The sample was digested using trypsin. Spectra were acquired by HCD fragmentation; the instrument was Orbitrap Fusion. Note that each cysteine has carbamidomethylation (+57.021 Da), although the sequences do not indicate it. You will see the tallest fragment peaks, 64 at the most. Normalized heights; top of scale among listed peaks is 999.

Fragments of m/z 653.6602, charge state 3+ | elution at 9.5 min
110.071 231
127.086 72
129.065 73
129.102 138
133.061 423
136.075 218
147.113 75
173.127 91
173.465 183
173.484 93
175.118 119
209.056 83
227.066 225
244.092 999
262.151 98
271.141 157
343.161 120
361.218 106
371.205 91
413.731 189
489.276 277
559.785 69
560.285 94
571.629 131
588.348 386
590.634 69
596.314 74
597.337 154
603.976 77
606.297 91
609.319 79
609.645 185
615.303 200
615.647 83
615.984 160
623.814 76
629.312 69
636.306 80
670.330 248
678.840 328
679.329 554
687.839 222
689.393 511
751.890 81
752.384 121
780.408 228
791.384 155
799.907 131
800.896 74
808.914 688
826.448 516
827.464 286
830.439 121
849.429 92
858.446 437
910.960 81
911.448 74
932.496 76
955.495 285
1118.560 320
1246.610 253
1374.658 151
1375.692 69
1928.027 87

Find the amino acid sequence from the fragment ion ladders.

Given a precursor m/z of 653.6602 and a charge of 3+, the neutral mass equals 1957.959 Da.

y ions in order from the C-terminus, measured from water plus a proton (19.018):
y1 175.118: +156.100 = R
y2 262.151: +87.033 = S
y3 361.218: +99.067 = V
y4 489.276: +128.058 = Q
y5 588.348: +99.072 = V
y6 689.393: +101.045 = T
y7 826.448: +137.055 = H
y8 955.495: +129.047 = E
y9 1118.560: +163.065 = Y
y10 1246.610: +128.050 = Q
y11 1374.658: +128.048 = Q
Taking the last y ion from MH+ leaves 584.31 = an unread stretch

Series: b; read from: N-terminus; start: a proton (1.007):
b2 244.092: +243.085 = a gap that may be D + Q, or E + N, or G + W (this step gives no order)
b3 343.161: +99.069 = V

Across the two ladders, b 343.161 to the complement of y 1374.658: 242.15 = a gap that may be K + N (this step gives no order)

From these steps alone: [243.085]V[242.15]QQYEHTVQVSR.

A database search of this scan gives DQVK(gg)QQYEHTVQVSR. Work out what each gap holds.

DQ weighs 243.086, for the gap of 243.085.
K(gg) weighs 242.138, for the gap of 242.15.
Total: 1957.961 Da calculated, 1957.959 Da from the precursor.

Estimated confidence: very high
What each peak is: 110.071 immonium H; 136.075 immonium Y; 175.118 y(1); 227.066 b(2)-NH3; 244.092 b(2); 262.151 y(2); 343.161 b(3); 361.218 y(3); 371.205 int K(gg)Q; 413.731 y(7)^2+; 489.276 y(4); 559.785 y(9)^2+; 560.285 y(9)^2+ isotope; 588.348 y(5); 615.303 y(10)-NH3^2+; 623.814 y(10)^2+; 678.840 y(11)-H2O^2+; 679.329 y(11)-NH3^2+; 687.839 y(11)^2+; 689.393 y(6); 799.907 y(12)-H2O^2+; 808.914 y(12)^2+; 826.448 y(7); 849.429 b(13)^2+; 858.446 y(13)^2+; 955.495 y(8); 1118.560 y(9); 1246.610 y(10); 1374.658 y(11)